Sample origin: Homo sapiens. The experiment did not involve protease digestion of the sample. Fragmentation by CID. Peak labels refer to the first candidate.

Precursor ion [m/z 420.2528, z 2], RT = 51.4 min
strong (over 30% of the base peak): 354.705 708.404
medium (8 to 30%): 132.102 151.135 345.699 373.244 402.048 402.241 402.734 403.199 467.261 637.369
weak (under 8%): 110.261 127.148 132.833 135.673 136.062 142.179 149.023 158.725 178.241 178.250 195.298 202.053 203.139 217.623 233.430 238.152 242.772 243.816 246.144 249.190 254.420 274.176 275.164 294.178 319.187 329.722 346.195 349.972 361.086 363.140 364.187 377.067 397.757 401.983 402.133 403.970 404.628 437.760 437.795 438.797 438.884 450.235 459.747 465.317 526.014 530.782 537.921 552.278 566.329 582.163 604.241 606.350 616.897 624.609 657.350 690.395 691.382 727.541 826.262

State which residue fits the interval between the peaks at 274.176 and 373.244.
Difference 99.068, in line with valine (V) (residue mass 99.068).

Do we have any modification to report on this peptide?
The answer is no.

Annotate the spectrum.
132.102: y1+
203.139: y2+
274.176: y3+
373.244: y4+
450.235: b5-NH3+
467.261: b5+
566.329: b6+
637.369: b7+
690.395: b8-H2O+
691.382: b8-NH3+
708.404: b8+

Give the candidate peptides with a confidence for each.
- QPAAVVAAL - almost certain, 98%

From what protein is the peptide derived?
Probable helicase senataxin (SETX, Q7Z333), residues 2589 to 2597.